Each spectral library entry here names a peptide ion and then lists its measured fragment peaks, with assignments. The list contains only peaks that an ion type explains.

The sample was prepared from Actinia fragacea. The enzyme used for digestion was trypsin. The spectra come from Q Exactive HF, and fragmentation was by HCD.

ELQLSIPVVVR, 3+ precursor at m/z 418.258
-----
peak(101.071, 25) (Imm-Q)
peak(102.055, 11) (a1)
peak(158.092, 8) (y1-17)
peak(175.118, 21) (y1)
peak(215.138, 15) (a2)
peak(225.122, 14) (b2-18)
peak(243.133, 10) (b2)
peak(285.191, 38) (y5^2)
peak(296.195, 10) (int. PVV)
peak(353.180, 33) (b3-18)
peak(371.191, 18) (b3)
peak(373.254, 69) (y3)
peak(472.322, 38) (y4)
peak(553.294, 17) (b5-18)
peak(569.374, 100) (y5)
-----
Match confidence: very strong

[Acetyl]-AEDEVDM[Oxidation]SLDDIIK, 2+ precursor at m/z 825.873
-----
peak(102.055, 32) (Imm-E)
peak(104.053, 5) (Imm-M)
peak(114.055, 22) (b1)
peak(129.102, 11) (y1-18)
peak(130.086, 21) (y1-17)
peak(147.112, 38) (y1)
peak(201.122, 10) (int. SL)
peak(217.081, 9) (int. ED-28)
peak(227.065, 22) (int. ED-18)
peak(229.117, 7) (int. EV)
peak(243.096, 30) (b2)
peak(245.076, 100) (int. ED)
peak(260.195, 26) (y2)
peak(263.068, 7) (int. DM[Oxidation])
peak(330.128, 8) (a3)
peak(344.144, 10) (int. DEV)
peak(356.106, 23) (int. EDE-18)
peak(358.122, 60) (b3)
peak(373.278, 12) (y3)
peak(374.117, 29) (int. EDE)
peak(459.169, 8) (a4)
peak(487.164, 45) (b4)
peak(488.305, 21) (y4)
peak(586.231, 10) (b5)
peak(603.332, 20) (y5)
peak(716.413, 11) (y6)
peak(785.433, 6) (y7-18)
peak(803.444, 36) (y7)
peak(886.482, 13) (y8-64)
peak(950.481, 17) (y8)
peak(1001.507, 41) (y9-64)
peak(1065.507, 65) (y9)
peak(1100.575, 22) (y10-64)
peak(1164.576, 32) (y10)
peak(1229.617, 5) (y11-64)
peak(1293.616, 9) (y11)
peak(1344.639, 7) (y12-64)
peak(1408.643, 7) (y12)
-----
Match confidence: very strong

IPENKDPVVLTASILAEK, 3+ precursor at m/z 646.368
-----
peak(102.055, 17) (Imm-E)
peak(129.102, 53) (y1-18)
peak(130.086, 16) (y1-17)
peak(147.112, 37) (y1)
peak(183.148, 14) (a2)
peak(211.143, 14) (b2)
peak(258.144, 15) (y2-18)
peak(296.195, 12) (int. PVV)
peak(347.190, 32) (y3)
peak(397.703, 16) (b7^2)
peak(447.238, 26) (b8^2)
peak(460.272, 19) (y4)
peak(496.770, 29) (b9^2)
peak(584.262, 22) (int. PENKD)
peak(660.389, 46) (y6)
peak(697.345, 19) (b6)
peak(731.424, 54) (y7)
peak(832.471, 100) (y8)
peak(893.471, 31) (b8)
peak(945.555, 69) (y9)
peak(992.530, 22) (b9)
peak(1044.624, 30) (y10)
-----
Match confidence: very strong

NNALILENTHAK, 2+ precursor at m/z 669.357
-----
peak(102.055, 18) (Imm-E)
peak(110.071, 28) (Imm-H)
peak(129.102, 63) (y1-18)
peak(130.086, 15) (y1-17)
peak(147.112, 35) (y1)
peak(201.097, 10) (a2)
peak(212.065, 30) (b2-17)
peak(229.092, 98) (b2)
peak(283.102, 20) (b3-17)
peak(300.129, 100) (b3)
peak(355.207, 12) (y3)
peak(396.186, 11) (b4-17)
peak(413.213, 30) (b4)
peak(470.259, 19) (int. ILEN)
peak(570.296, 37) (y5)
peak(699.337, 24) (y6)
peak(812.421, 74) (y7)
peak(925.504, 76) (y8)
peak(1038.586, 38) (y9)
peak(1109.628, 25) (y10)
-----
Match confidence: very strong

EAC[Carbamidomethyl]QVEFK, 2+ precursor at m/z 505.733
-----
peak(101.071, 16) (Imm-Q)
peak(102.055, 19) (a1)
peak(120.080, 15) (Imm-F)
peak(129.102, 49) (y1-18)
peak(130.086, 35) (y1-17)
peak(133.042, 100) (Imm-C(cam))
peak(147.112, 70) (y1)
peak(173.091, 41) (a2)
peak(183.076, 33) (b2-18)
peak(200.139, 6) (int. QV-28)
peak(201.086, 9) (b2)
peak(211.107, 4) (int. VE-18)
peak(228.133, 8) (int. QV)
peak(229.117, 10) (int. VE)
peak(232.074, 4) (int. AC[Carbamidomethyl])
peak(276.169, 11) (y2-18)
peak(289.095, 45) (int. C[Carbamidomethyl]Q)
peak(294.180, 95) (y2)
peak(339.165, 5) (int. QVE-18)
peak(343.105, 64) (b3-18)
peak(357.175, 7) (int. QVE)
peak(360.131, 20) (int. AC[Carbamidomethyl]Q)
peak(361.115, 5) (b3)
peak(388.162, 14) (int. C[Carbamidomethyl]QV)
peak(396.686, 6) (y6-18^2)
peak(397.179, 15) (y6-17^2)
peak(405.211, 55) (y3-18)
peak(405.692, 14) (y6^2)
peak(423.221, 36) (y3)
peak(471.163, 17) (b4-18)
peak(517.204, 11) (int. C[Carbamidomethyl]QVE)
peak(522.289, 48) (y4)
peak(570.230, 7) (b5-18)
peak(632.338, 12) (y5-18)
peak(633.320, 40) (y5-17)
peak(650.349, 28) (y5)
peak(793.352, 6) (y6-17)
peak(810.377, 40) (y6)
peak(881.414, 8) (y7)
-----
Match confidence: very strong